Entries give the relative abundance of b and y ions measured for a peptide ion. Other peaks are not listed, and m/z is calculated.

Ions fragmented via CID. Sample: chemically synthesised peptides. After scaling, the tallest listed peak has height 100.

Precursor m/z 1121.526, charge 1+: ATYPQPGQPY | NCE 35
336.155	1	b3
407.193	1	y3
433.208	1	b4
464.214	1	y4
561.267	75	y5
658.320	1	b6
689.325	1	y6
715.341	3	b7
786.378	86	y7
843.400	100	b8
940.452	4	b9
949.441	21	y8
1050.489	1	y9

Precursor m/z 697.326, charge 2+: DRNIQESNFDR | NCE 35
272.135	2	b2
290.146	1	y2
314.164	1	b5²⁺
378.685	1	b6²⁺
384.170	1	y6²⁺
386.178	1	b3
422.201	1	b7²⁺
437.214	2	y3
448.199	1	y7²⁺
479.223	1	b8²⁺
499.262	2	b4
551.257	1	y4
552.757	1	b9²⁺
610.271	1	b10²⁺
627.321	3	b5
638.289	13	y5
639.813	100	y10²⁺
756.363	9	b6
767.332	4	y6
843.396	2	b7
895.390	5	y7
957.438	2	b8
1008.474	3	y8
1104.507	6	b9
1122.517	7	y9
1219.534	22	b10

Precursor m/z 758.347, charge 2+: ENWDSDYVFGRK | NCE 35
244.093	5	b2
303.214	2	y2
360.235	20	y3
385.221	4	y6²⁺
430.172	4	b3
442.735	1	y7²⁺
486.251	40	y8²⁺
507.304	65	y4
543.764	7	y9²⁺
545.199	10	b4
606.372	31	y5
632.231	2	b5
636.804	38	y10²⁺
685.294	12	b11²⁺
693.826	73	y11²⁺
747.258	12	b6
769.436	100	y6
884.462	20	y7
910.321	6	b7
971.495	84	y8
1009.390	6	b8
1086.521	41	y9
1156.458	4	b9
1213.480	1	b10
1272.601	16	y10
1369.581	11	b11
1386.644	7	y11

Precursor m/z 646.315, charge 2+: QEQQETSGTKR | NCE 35
258.108	17	b2
303.214	56	y2
325.185	6	y6²⁺
386.167	67	b3
404.262	3	y3
453.736	76	y8²⁺
461.283	13	y4
514.226	21	b4
548.315	1	y5
582.286	92	y10²⁺
744.316	2	b6
778.405	24	y7
831.348	20	b7
888.369	78	b8
906.464	100	y8
1034.522	8	y9
1117.512	11	b10
1163.565	29	y10

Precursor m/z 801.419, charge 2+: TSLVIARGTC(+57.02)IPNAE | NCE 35
302.171	1	b3
333.140	1	y3
371.235	1	b7²⁺
401.239	1	b4
430.193	50	y4
450.269	1	b9²⁺
514.324	1	b5
530.284	1	b10²⁺
543.277	15	y5
585.361	1	b6
586.826	1	b11²⁺
601.303	1	y11²⁺
635.353	2	b12²⁺
650.838	1	y12²⁺
692.374	4	b13²⁺
703.308	4	y6
707.380	1	y13²⁺
727.893	21	b14²⁺
741.462	7	b7
750.896	1	y14²⁺
861.377	5	y8
899.531	7	b9
1017.478	3	y9
1059.562	21	b10
1088.515	5	y10
1172.646	100	b11
1201.599	4	y11
1269.698	1	b12
1300.668	1	y12
1383.741	1	b13
1413.752	1	y13
1454.778	1	b14

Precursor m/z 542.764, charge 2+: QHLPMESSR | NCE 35
175.119	5	y1
262.151	2	y2
266.125	12	b2
304.155	6	b5²⁺
305.137	3	y5²⁺
349.183	14	y3
368.676	2	b6²⁺
379.209	39	b3
410.205	12	y7²⁺
412.192	13	b7²⁺
476.262	18	b4
478.226	54	y4
607.302	4	b5
609.266	10	y5
706.319	100	y6
736.345	4	b6
819.403	40	y7
823.377	8	b7
910.409	11	b8
956.462	17	y8

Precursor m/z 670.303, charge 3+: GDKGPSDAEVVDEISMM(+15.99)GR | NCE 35
228.116	2	b5²⁺
232.140	8	y2
299.128	2	y5²⁺
301.151	3	b3
329.146	3	b7²⁺
355.670	6	y6²⁺
358.172	8	b4
379.176	15	y3
420.191	4	y7²⁺
429.185	5	b9²⁺
455.225	4	b5
478.720	11	b10²⁺
510.216	46	y4
527.239	16	y9²⁺
528.254	23	b11²⁺
542.257	15	b6
576.773	14	y10²⁺
585.767	24	b12²⁺
597.248	100	y5
641.294	32	y11²⁺
650.289	81	b13²⁺
657.284	21	b7
676.813	7	y12²⁺
706.831	58	b14²⁺
710.332	33	y6
728.321	15	b8
734.326	9	y13²⁺
750.347	48	b15²⁺
777.842	5	y14²⁺
815.867	18	b16²⁺
839.375	41	y7
854.879	7	y16²⁺
857.364	20	b9
889.385	28	b17²⁺
917.895	8	b18²⁺
918.927	17	y17²⁺
954.402	25	y8
956.432	28	b10
976.440	5	y18²⁺
1053.470	7	y9
1055.500	7	b11
1152.539	4	y10
1170.527	3	b12
1281.581	1	y11
1299.570	2	b13
1412.654	1	b14
1554.677	1	y14

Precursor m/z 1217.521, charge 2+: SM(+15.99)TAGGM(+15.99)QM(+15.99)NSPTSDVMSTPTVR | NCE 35
375.235	1	y3
407.159	1	b4
472.288	100	y4
573.336	38	y5
660.367	57	y6
668.238	3	b7
746.359	2	y14²⁺
791.408	78	y7
796.296	7	b8
883.906	1	y16²⁺
890.476	30	y8
943.332	4	b9
957.424	4	y17²⁺
985.934	4	y18²⁺
1005.503	32	y9
1014.445	15	y19²⁺
1049.964	16	y20²⁺
1057.375	13	b10
1092.535	25	y10
1100.488	33	y21²⁺
1144.407	37	b11
1193.583	9	y11
1241.459	3	b12
1290.636	88	y12
1342.507	6	b13
1377.668	35	y13
1429.539	1	b14
1491.711	20	y14
1544.566	16	b15
1638.746	13	y15
1643.635	19	b16
1766.805	6	y16
1774.675	24	b17
1861.707	7	b18
1962.755	19	b19
1970.862	2	y18

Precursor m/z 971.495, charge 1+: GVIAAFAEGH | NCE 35
341.218	7	b4
342.141	25	y3
412.255	21	b5
413.178	73	y4
559.324	48	b6
560.246	99	y5
630.361	63	b7
631.283	70	y6
702.321	80	y7
759.404	79	b8
815.405	55	y8
816.425	100	b9

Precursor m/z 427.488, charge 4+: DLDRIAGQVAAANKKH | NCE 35
138.094	1	y3³⁺
156.077	4	y1
176.108	1	y4³⁺
229.118	5	b2
247.145	1	y7³⁺
250.627	1	b4²⁺
280.168	1	y8³⁺
284.172	1	y2
299.177	1	y5²⁺
307.169	1	b5²⁺
322.854	1	y9³⁺
334.696	2	y6²⁺
341.861	3	y10³⁺
342.687	8	b6²⁺
344.145	1	b3
365.540	4	y11³⁺
370.214	12	y7²⁺
371.198	3	b7²⁺
403.235	1	y12³⁺
412.267	1	y3
419.748	6	y8²⁺
435.227	1	b8²⁺
455.269	3	y13³⁺
475.260	2	b14³⁺
483.778	4	y9²⁺
484.762	2	b9²⁺
493.611	100	y14³⁺
500.246	1	b4
512.288	15	y10²⁺
520.280	1	b10²⁺
526.310	1	y4
531.306	1	y15³⁺
547.807	4	y11²⁺
597.347	1	y5
604.349	1	y12²⁺
613.330	3	b5
648.339	1	b13²⁺
668.384	1	y6
682.399	1	y13²⁺
684.367	2	b6
712.386	1	b14²⁺
739.421	1	y7
741.389	1	b7
776.434	1	b15²⁺
869.448	1	b8
968.516	1	b9

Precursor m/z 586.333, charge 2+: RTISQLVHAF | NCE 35
166.086	1	y1
237.123	3	y2
258.156	1	b2
293.669	1	b5²⁺
293.671	1	y5²⁺
350.211	2	b6²⁺
371.240	1	b3
374.182	17	y3
399.745	2	b7²⁺
401.216	1	y7²⁺
458.272	1	b4
468.275	100	b8²⁺
473.251	3	y4
503.793	78	b9²⁺
508.282	1	y9²⁺
586.331	1	b5
586.335	1	y5
699.415	13	b6
714.393	1	y6
798.483	67	b7
801.425	1	y7
914.509	1	y8
935.542	4	b8
1006.579	1	b9
1015.557	1	y9

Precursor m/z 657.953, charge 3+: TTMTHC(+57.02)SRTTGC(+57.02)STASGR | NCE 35
203.103	4	b2
232.140	1	y2
246.132	1	y5²⁺
319.172	1	y3
334.143	2	b3
390.210	8	y4
410.160	1	b7²⁺
435.191	3	b4
448.698	2	y9²⁺
488.210	3	b8²⁺
491.257	6	y5
538.734	5	b9²⁺
572.250	8	b5
577.273	7	y11²⁺
578.289	15	y6
589.258	9	b10²⁺
620.789	17	y12²⁺
697.784	5	b12²⁺
700.804	75	y13²⁺
732.280	8	b6
738.320	4	y7
741.300	4	b13²⁺
769.333	83	y14²⁺
791.824	3	b14²⁺
795.341	16	y8
819.857	100	y15²⁺
827.343	2	b15²⁺
870.859	2	b16²⁺
885.377	79	y16²⁺
896.389	4	y9
899.369	2	b17²⁺
975.414	1	b8
997.437	4	y10
1076.461	2	b9
1234.530	1	b11

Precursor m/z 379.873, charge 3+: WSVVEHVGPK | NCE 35
147.113	3	y1
200.631	1	y4²⁺
244.166	2	y2
269.161	8	y5²⁺
274.119	13	b2
301.187	21	y3
333.682	8	y6²⁺
369.682	13	b6²⁺
383.216	27	y7²⁺
400.255	10	y4
432.751	100	y8²⁺
447.727	13	b8²⁺
472.255	3	b4
476.267	84	y9²⁺
496.253	25	b9²⁺
537.314	4	y5
601.298	1	b5
666.357	6	y6
738.357	1	b6
765.425	6	y7